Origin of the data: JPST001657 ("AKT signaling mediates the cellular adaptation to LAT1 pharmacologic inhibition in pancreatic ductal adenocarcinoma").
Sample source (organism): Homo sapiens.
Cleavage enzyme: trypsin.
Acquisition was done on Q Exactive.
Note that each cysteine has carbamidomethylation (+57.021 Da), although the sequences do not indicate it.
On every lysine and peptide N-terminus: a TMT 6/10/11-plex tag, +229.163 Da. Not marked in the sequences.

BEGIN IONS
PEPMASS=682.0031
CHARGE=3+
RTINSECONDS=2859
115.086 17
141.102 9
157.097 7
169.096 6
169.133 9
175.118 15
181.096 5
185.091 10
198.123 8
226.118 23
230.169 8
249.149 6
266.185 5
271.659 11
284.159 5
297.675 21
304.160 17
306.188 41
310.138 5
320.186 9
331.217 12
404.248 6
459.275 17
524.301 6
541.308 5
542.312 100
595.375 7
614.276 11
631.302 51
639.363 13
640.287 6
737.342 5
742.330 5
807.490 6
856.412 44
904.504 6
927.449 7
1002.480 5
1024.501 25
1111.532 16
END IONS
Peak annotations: y1 = 175.118, y2 = 304.160, y5 = 631.302, y7 = 856.412, y8 = 927.449, y9 = 1024.501, y10 = 1111.532, b1 = 331.217, b2 = 459.275, b3 = 640.287, b4 = 737.342, y5-NH3 = 614.276, y6-NH3 = 742.330, b3-H3PO4 = 542.312, b4-H3PO4 = 639.363, b7-H2O = 1002.480, internal-PA-CO = 141.102, internal-SP-CO = 157.097, internal-PA = 169.096, internal-SP = 185.091, internal-PQ-CO = 198.123, internal-PQ = 226.118, internal-PVS = 284.159, tag ion = 230.169
Candidate: TQT(ph)PPVSPAPQPTEER
Match probability: 99%
Next best: none found
Chemical formula: C82[13C]4H140N22[15N]O32P; Calculated mass: 2042.9877 Da; Mass error: -0.1 ppm; Backbone bonds with an ion: 11 of 15; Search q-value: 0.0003; Organism: Homo sapiens; Measured neutral mass: 2042.987 Da; Order not shown by the fragments: P5-V6, P10-Q11, P12-E14